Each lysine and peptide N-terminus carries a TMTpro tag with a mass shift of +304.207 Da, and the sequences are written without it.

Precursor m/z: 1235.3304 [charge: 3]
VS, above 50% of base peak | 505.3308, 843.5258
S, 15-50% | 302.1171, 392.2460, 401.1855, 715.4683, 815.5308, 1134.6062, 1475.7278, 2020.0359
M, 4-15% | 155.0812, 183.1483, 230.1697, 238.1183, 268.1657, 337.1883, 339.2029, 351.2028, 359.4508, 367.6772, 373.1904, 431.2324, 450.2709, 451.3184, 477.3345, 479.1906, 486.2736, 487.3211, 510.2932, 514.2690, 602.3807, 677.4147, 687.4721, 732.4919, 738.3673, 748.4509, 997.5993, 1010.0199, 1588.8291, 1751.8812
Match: SLPLQPGM[+15.9949]VITVEPGIYIPEDDRDAPEK
Estimated confidence: 99%
Chemical formula: C153[13C]14H269N35[15N]4O52S
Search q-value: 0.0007
From protein: Xaa-Pro aminopeptidase 3 (Xpnpep3, B7ZMP1)
Position in protein: 438-465
Protein's organism: Mus musculus
Observed mass: 3702.969 Da
Residues the ladder does not order: P6-G7, M8-E13, P14-I16, Y17-I18, P19-D21, R23-D24, P26-E27
Peak annotations:
451.3184,y1
677.4147,y3
748.4509,y4
510.2932,y6++
1134.6062,y7
1475.7278,y10
738.3673,y10++
1751.8812,y12
1010.0199,y15++
392.2460,b1
505.3308,b2
602.3807,b3
715.4683,b4
843.5258,b5
997.5993,b7
487.3211,b2-H2O
477.3345,a2
687.4721,a4
815.5308,a5
155.0812,int(PG)
268.1657,int(PGI)
302.1171,int(PGM[+15.9949])
339.2029,int(PLQ)
401.1855,int(PGM[+15.9949]V)
514.2690,int(PGM[+15.9949]VI)

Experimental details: The analysed material came from Mus musculus. The sample: strain: C57BL/6J; genotype: wild type; mixed in run: ages 6, 15, 24 and 30 months. Digestion: trypsin. The spectra were recorded on Orbitrap Fusion Lumos.